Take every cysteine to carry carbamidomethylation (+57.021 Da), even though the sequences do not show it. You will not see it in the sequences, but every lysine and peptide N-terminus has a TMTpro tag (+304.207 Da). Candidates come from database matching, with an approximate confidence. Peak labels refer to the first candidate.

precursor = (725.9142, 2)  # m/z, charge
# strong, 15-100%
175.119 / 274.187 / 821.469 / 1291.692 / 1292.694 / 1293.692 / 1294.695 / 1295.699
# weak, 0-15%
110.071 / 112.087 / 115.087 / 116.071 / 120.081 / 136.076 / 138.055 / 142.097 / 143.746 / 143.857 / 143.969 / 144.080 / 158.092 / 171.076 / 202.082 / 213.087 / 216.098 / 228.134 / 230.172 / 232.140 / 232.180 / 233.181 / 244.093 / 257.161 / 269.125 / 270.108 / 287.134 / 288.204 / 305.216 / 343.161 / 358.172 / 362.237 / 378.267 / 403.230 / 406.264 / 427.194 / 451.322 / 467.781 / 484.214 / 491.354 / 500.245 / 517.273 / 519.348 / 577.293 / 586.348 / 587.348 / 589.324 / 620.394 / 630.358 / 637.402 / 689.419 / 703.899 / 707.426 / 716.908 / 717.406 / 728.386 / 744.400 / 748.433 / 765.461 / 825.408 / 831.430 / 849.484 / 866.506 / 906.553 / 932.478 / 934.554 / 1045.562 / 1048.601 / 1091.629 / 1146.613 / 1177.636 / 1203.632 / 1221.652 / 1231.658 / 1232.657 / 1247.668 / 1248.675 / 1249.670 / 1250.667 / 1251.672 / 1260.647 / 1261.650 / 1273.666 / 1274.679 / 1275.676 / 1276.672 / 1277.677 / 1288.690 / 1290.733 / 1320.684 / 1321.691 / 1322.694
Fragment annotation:
175.119 y(1)
274.187 y(2)
403.230 y(3)
517.273 y(4)
630.358 y(5)
744.400 y(6)
831.430 y(7)
932.478 y(8)
1045.562 y(9)
406.264 b(1)
519.348 b(2)
620.394 b(3)
707.426 b(4)
821.469 b(5)
934.554 b(6)
1048.601 b(7)
1177.636 b(8)
158.092 y(1)-NH3
257.161 y(2)-NH3
500.245 y(4)-NH3
689.419 b(4)-H2O
378.267 a(1)
491.354 a(2)
906.553 a(6)
716.908 precursor-H2O++
717.406 precursor-NH3++
343.161 int NEV
112.087 imm R-NH3
305.216 tag ion
Possible peptides:
* TLTSNLNEVR, probability 99%
Modifications: only the fixed ones
Mass error: +1.8 ppm
Share of listed intensity explained: 27%
Cleavages seen: 9 of 9
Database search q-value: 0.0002
Neutral mass: 1449.814 Da
Stretches of unproven order: none

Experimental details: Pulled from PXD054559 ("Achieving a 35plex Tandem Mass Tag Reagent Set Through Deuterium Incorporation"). Biological source: Homo sapiens. Sample details: material: cells. Protein digestion was performed with trypsin. MS2 fragmentation method: HCD.